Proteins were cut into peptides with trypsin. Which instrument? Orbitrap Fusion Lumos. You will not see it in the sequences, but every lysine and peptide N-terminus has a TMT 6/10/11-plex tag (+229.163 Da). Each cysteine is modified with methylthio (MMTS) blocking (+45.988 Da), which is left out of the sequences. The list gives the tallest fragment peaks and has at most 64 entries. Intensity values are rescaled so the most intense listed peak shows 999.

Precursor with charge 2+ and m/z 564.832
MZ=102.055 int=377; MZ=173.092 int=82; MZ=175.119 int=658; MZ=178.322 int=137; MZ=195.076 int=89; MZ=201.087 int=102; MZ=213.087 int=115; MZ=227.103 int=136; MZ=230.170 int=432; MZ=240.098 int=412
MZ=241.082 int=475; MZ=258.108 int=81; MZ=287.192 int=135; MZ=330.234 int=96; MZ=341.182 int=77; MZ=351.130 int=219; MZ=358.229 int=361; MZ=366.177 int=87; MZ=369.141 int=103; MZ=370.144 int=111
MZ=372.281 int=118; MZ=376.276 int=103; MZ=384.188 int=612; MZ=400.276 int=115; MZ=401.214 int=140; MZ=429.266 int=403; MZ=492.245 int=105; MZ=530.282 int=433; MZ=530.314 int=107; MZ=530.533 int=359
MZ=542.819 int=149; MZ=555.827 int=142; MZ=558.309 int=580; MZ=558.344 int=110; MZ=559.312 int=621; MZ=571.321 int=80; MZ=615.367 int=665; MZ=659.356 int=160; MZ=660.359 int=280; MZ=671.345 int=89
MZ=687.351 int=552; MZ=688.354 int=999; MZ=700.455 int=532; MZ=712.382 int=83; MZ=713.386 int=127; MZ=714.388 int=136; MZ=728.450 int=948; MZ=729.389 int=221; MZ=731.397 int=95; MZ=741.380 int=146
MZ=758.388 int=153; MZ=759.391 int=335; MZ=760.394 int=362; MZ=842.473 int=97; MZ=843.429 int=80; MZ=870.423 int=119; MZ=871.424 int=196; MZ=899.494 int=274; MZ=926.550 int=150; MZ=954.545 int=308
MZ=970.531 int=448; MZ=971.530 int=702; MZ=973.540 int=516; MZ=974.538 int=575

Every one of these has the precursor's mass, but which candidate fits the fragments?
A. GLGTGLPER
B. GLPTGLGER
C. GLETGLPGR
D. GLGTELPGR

Option A: GLGTGLPER.

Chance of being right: 99%
Ion assignments:
* 175.119 = y_1
* 401.214 = y_3
* 571.321 = y_5
* 729.389 = y_7
* 842.473 = y_8
* 287.192 = b_1
* 400.276 = b_2
* 558.344 = b_4
* 615.367 = b_5
* 728.450 = b_6
* 954.545 = b_8
* 384.188 = y_3-NH3
* 372.281 = a_2
* 700.455 = a_6
* 926.550 = a_8
* 555.827 = p-H2O^2
* 102.055 = imm. E
* 230.170 = cleaved tag